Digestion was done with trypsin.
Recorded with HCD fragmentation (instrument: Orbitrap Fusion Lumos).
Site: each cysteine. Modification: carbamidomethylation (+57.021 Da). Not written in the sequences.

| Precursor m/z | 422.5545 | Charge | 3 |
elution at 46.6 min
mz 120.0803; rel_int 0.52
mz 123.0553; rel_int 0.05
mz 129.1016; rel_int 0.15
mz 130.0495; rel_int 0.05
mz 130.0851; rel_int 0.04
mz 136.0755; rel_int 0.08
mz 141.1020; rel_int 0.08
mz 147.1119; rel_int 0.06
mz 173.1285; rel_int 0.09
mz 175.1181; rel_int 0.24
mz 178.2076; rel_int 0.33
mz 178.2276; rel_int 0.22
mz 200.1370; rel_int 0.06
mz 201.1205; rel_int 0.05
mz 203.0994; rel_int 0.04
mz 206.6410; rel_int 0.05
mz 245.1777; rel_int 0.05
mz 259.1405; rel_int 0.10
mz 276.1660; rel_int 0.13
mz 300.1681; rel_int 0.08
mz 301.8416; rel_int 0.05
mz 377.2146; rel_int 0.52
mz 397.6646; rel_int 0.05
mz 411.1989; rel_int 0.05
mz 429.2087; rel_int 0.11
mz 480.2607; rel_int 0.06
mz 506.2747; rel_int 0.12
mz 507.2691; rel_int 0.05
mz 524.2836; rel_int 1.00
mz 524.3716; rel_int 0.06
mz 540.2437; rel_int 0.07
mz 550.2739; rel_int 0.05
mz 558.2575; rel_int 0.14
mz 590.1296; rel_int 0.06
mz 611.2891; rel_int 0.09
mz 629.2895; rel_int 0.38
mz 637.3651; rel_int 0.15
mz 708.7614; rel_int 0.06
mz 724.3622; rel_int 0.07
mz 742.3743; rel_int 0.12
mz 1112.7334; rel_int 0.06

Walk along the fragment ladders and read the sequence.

Precursor m/z = 422.5545, charge = 3+, neutral mass = 1264.642 Da.

From a start of water plus a proton (19.018), the y ions read from the C-terminal end:
y1 175.1181: +156.1003 = R
y2 276.1660: +101.0479 = T
y3 377.2146: +101.0486 = T
y4 524.2836: +147.0690 = F
y5 637.3651: +113.0815 = L/I
The last y ion falls 628.28 short of MH+, which corresponds to a gap, not read here

The b series is read from the N-terminus and starts from a proton (1.007):
b2 300.1681: +299.1608 = tentatively L/I + W, order unknown
b3 429.2087: +129.0406 = E
b4 558.2575: +129.0488 = E
b5 629.2895: +71.0320 = A
b6 742.3743: +113.0848 = L/I

These steps get as far as [299.1608]EEALFTTR, leaving the gaps open. Mass does not tell L from I, so L stands for either.

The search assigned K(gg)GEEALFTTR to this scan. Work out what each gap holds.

Gap 299.1608 -> K(gg)G (299.159)
The peptide's calculated mass is 1264.641 Da.

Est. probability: 99%
Matched peaks: Imm-F (120.0803) | y1+ (175.1181) | y2-NH3+ (259.1405) | y2+ (276.1660) | b2+ (300.1681) | y3+ (377.2146) | b3-H2O+ (411.1989) | b3+ (429.2087) | y4-H2O+ (506.2747) | y4+ (524.2836) | b4-H2O+ (540.2437) | b4+ (558.2575) | b5-H2O+ (611.2891) | b5+ (629.2895) | y5+ (637.3651) | b6-H2O+ (724.3622) | b6+ (742.3743)